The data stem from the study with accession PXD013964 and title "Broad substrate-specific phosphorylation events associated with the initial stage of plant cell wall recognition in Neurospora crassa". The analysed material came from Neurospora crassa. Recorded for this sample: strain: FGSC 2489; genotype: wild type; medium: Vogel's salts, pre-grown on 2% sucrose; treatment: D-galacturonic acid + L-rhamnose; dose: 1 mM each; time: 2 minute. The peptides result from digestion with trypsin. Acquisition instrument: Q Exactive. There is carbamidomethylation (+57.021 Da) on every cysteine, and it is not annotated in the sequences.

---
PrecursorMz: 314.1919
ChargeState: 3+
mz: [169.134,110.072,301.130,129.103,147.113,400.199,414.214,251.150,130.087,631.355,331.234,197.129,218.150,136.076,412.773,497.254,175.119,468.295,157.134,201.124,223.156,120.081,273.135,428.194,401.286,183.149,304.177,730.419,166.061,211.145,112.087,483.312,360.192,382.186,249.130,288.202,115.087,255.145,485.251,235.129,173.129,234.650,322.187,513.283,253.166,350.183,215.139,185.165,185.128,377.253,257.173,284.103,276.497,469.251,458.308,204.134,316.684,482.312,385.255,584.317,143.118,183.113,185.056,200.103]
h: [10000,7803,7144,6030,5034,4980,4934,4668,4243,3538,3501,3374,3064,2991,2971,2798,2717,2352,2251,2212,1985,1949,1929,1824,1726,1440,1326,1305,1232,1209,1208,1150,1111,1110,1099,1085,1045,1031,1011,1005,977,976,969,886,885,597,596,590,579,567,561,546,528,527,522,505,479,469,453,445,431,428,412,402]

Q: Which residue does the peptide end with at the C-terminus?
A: The residue is lysine (K).

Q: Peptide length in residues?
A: Number of residues: 8.

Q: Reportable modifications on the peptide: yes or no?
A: No, none.

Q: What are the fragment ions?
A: 147.113 is y1 | 218.150 is y2 | 331.234 is y3 | 468.295 is y4 | 234.650 is y4++ | 631.355 is y5 | 730.419 is y6 | 276.497 is y7+++ | 211.145 is b2 | 129.103 is y1-H2O | 130.087 is y1-NH3 | 201.124 is y2-NH3 | 183.149 is a2 | 322.187 is int(HLA) | 360.192 is int(PVY) | 400.199 is int(VYH) | 414.214 is int(YHL) | 485.251 is int(YHLA) | 497.254 is int(PVYH) | 513.283 is int(VYHL) | 110.072 is imm(H) | 136.076 is imm(Y)

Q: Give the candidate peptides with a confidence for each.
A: LPVYHLAK 99%